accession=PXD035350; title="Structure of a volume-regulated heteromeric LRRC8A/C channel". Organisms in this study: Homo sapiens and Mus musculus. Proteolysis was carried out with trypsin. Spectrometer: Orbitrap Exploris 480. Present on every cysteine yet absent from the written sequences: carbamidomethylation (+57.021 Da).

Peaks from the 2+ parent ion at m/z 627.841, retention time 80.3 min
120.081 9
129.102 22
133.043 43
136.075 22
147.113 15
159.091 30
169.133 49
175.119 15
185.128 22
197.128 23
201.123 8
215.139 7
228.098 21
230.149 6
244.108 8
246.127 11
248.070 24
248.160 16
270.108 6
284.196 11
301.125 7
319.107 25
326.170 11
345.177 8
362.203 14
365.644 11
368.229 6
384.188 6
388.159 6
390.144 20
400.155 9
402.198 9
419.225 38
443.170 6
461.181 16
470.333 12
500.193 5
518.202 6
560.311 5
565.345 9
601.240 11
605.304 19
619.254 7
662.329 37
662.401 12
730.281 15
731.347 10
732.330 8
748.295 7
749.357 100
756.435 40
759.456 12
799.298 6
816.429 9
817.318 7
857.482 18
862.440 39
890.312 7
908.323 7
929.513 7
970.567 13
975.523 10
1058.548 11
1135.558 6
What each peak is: 147.113 is y1 +K | 470.333 is y4 +PLL | 816.429 is y7 +GEC | 929.513 is y8 +L | 1058.548 is y9 +E | 197.128 is b2 +PV | 326.170 is b3 +E | 129.102 is y1-18 | 169.133 is a2 | 133.043 is imm C(cam)
Putative peptide: PVELGECPLLK (75%); else another sequence or form (25%)
Observed mass: 1253.667 Da